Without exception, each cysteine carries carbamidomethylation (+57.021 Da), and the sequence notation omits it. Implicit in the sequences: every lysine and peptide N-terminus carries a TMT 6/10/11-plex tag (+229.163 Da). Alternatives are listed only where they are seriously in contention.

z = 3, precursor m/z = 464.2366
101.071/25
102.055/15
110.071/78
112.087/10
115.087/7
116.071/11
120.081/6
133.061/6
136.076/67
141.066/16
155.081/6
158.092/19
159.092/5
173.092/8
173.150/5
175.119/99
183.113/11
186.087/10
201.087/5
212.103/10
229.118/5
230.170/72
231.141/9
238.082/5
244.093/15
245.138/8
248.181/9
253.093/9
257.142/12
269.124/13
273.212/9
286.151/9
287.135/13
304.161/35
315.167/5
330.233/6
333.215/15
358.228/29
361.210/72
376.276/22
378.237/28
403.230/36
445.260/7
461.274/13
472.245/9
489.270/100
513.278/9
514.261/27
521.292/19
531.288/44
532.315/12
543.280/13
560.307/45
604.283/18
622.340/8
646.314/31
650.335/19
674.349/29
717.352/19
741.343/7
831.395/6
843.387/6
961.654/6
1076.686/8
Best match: MQANADQVER (0.99)
PTMs: only the fixed ones
Mass error: +0.4 ppm
Bonds covered: 9 of 9
From protein: Envoplakin (EVPL, Q92817)
Species: Homo sapiens
Measured neutral mass: 1389.688 Da
Fragment ions: {"101.071": "Imm-Q", "102.055": "Imm-E", "112.087": "Imm-R-NH3", "158.092": "y1-NH3", "175.119": "y1", "186.087": "internal AN", "229.118": "internal VE", "230.170": "intact tag", "244.093": "internal DQ", "257.142": "y4-H2O++", "286.151": "y2-H2O", "287.135": "y2-NH3", "304.161": "y2", "333.215": "a1", "361.210": "b1", "403.230": "y3", "461.274": "a2", "472.245": "b2-NH3", "489.270": "b2", "513.278": "y4-H2O", "514.261": "y4-NH3", "531.288": "y4", "532.315": "a3", "543.280": "b3-NH3", "560.307": "b3", "646.314": "y5", "674.349": "b4", "717.352": "y6", "831.395": "y7", "843.387": "b6-NH3"}

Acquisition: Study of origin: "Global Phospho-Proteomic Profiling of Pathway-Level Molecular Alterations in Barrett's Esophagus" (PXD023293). Sample organism: Homo sapiens. Sample details: material: esophageal biopsy; multiplexed: Barrett's esophagus, paired adjacent normal and non-Barrett's control biopsies. Proteins were cut into peptides with trypsin. The instrument was Q Exactive HF-X. Where isotope peaks gave a fragment's charge, it was converted to its singly charged m/z.